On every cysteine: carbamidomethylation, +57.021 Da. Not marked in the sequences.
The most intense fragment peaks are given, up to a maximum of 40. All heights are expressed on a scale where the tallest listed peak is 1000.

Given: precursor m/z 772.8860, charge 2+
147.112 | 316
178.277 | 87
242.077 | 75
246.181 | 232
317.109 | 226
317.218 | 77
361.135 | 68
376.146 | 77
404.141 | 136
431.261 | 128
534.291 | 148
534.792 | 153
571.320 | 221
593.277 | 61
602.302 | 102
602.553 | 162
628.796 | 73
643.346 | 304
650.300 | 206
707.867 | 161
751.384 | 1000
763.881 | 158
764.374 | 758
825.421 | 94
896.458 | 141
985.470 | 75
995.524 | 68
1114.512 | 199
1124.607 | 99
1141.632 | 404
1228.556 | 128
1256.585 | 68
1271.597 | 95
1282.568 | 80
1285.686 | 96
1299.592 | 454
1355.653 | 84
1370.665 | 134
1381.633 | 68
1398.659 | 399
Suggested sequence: [+43.0058]-SEGSPSQRLENAVK
Confidence: 0.90
Elemental formula: C62H105N21O25; Monoisotopic mass: 1543.7590 Da; Error: -1.0 ppm; Bonds covered: 9 of 13; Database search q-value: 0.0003; Protein: Mitogen-activated protein kinase kinase kinase kinase 4 (MAP4K4, O95819); Protein positions: 712-725; Observed mass: 1543.757 Da
Peak annotations:
- y1, 147.112
- b2-H2O, 242.077
- y2, 246.181
- b3, 317.109
- y3, 317.218
- a4, 376.146
- b4, 404.141
- y4, 431.261
- y10²⁺, 571.320
- y12²⁺, 643.346
- b12²⁺, 650.300
- y13²⁺, 707.867
- precursor-H2O²⁺, 763.881
- precursor-NH3²⁺, 764.374
- b9, 985.470
- b10, 1114.512
- y10-NH3, 1124.607
- y10, 1141.632
- b11, 1228.556
- a12, 1271.597
- b12-NH3, 1282.568
- y12, 1285.686
- b12, 1299.592
- a13, 1370.665
- b13-NH3, 1381.633
- b13, 1398.659

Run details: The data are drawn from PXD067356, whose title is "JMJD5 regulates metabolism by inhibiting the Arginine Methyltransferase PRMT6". The study's record names Homo sapiens and Mus musculus. Sample conditions: genotype: JMJD5 catalytically dead mutant. Proteolysis was carried out with trypsin. Instrument: Orbitrap Fusion Lumos (fragmentation by HCD).